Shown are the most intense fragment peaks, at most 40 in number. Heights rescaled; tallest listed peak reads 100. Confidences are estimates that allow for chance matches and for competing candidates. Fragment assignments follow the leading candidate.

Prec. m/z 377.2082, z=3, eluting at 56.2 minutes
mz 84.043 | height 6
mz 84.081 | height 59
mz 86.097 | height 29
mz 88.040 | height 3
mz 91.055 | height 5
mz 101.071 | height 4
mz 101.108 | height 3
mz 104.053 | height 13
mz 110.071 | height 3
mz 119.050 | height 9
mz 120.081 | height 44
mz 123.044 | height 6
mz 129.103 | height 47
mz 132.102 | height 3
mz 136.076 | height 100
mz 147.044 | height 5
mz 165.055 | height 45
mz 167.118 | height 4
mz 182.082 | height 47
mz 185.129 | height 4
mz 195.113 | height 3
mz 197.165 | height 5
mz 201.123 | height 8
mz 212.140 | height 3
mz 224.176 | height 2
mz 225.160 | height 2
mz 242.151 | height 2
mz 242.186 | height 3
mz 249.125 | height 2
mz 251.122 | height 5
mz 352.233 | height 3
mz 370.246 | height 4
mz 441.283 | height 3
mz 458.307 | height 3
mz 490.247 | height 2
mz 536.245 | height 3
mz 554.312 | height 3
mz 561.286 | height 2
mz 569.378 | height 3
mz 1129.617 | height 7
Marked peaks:
y1	182.082
b2	242.186
b3	370.246
b4	441.283
b5	569.378
b2-18	224.176
b2-17	225.160
b3-18	352.233
b4-18^2+	212.140
a1	101.108
parent	1129.617
internal LQ	242.151
internal FT	249.125
imm. K-17	84.081
imm. L/I	86.097
imm. Q	101.071
imm. M	104.053
imm. F	120.081
imm. Y	136.076
Candidate: KLQAKMFTY 99%
Modified residues: none; Theoretical neutral mass: 1128.6002 Da; Mass error: +2.3 ppm; Bonds covered: 5 of 8; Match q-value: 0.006; Stretches of unproven order: K1-L2, M6-T8

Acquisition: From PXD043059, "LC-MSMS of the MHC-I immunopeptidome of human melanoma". Taxon: Homo sapiens. Protease: none. Mass spectrometer: orbitrap.